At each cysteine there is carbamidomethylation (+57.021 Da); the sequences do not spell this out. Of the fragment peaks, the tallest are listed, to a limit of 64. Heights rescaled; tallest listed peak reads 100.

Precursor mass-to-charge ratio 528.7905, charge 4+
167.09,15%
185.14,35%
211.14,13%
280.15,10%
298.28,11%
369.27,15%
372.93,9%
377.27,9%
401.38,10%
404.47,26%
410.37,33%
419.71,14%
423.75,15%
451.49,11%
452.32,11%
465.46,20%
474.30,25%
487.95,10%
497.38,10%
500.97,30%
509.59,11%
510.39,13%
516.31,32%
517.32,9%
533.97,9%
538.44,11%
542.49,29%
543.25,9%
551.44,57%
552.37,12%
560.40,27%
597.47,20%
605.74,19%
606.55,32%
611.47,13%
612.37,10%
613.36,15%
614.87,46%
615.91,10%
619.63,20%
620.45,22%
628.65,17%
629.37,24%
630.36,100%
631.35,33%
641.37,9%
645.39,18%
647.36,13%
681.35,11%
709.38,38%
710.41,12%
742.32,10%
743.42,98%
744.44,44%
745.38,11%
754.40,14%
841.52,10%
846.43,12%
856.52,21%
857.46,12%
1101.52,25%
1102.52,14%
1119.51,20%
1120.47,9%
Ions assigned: 185.14 is y1 | 369.27 is y3 | 516.31 is y4 | 630.36 is y5 | 743.42 is y6 | 856.52 is y7 | 497.38 is y8++ | 377.27 is b3 | 709.38 is b6 | 846.43 is b7 | 423.75 is b7++ | 474.30 is b8++ | 1119.51 is b10 | 560.40 is b10++ | 167.09 is y1-H2O | 280.15 is y2-H2O | 613.36 is y5-NH3 | 1101.52 is b10-H2O | 551.44 is b10-H2O++ | 681.35 is a6 | 298.28 is y2 or b5++ | 517.32 is y4 iso1 | 631.35 is y5 iso1 | 710.41 is b6 iso1 | 744.44 is y6 iso1 | 857.46 is y7 iso1 | 1102.52 is b10-H2O iso1 | 1120.47 is b10 iso1
Top hit: R[Label:13C(6)15N(4)]PIMSNHTATHILNFALR[Label:13C(6)15N(4)]
ID confidence: 99%
Mods: a heavy SILAC label on R1 and a heavy SILAC label on R18
Molecular formula: C80[13C]12H150N22[15N]8O24S
Calculated monoisotopic mass: 2111.1325 Da
Intensity explained: 55%
Bond coverage: 11 of 17
Protein match: Alanine--tRNA ligase, cytoplasmic (AARS1, P49588)
Observed mass: 2111.133 Da
Residues the ladder does not order: R1-I3, M4-N6, A9-T10, A16-L17

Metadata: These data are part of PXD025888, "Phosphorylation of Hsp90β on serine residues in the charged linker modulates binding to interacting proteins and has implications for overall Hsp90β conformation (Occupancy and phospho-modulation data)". Sample: Homo sapiens. The measurements were made on Orbitrap Fusion. Low-resolution MS/MS; allow 0.5 m/z on fragment masses.